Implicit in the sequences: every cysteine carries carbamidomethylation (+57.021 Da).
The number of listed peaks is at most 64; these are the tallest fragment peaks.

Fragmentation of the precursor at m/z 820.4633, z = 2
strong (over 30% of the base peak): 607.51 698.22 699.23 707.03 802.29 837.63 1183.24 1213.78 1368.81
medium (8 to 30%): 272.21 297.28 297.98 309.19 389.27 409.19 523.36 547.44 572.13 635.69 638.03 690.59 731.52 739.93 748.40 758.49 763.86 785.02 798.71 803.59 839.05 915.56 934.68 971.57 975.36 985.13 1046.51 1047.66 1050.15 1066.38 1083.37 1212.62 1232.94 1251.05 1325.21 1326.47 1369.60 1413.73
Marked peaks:
272.21 → y2
297.28 → b3-H2O
409.19 → y3
547.44 → a5
635.69 → y5
690.59 → b6
698.22 → y12-H2O++
707.03 → y12++
763.86 → y13++
803.59 → b7
837.63 → y7
1047.66 → y9-H2O
1212.62 → y10
1213.78 → b11-H2O
1368.81 → b12
Putative peptide: NLSLFDLTTLIHPR (confidence 0.99)
Modifications: none | Calculated mass: 1638.9093 Da | Precursor mass error: +1.6 ppm

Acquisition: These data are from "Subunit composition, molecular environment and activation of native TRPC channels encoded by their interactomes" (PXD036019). The study's record names Mus musculus and Rattus norvegicus. Experimental condition: material: brain plasma membrane-enriched fraction; genotype: wild type; extract: solubilised in ComplexioLyte CL-47. The digest was prepared with trypsin. MS2 resolution: low (0.5 m/z tolerance).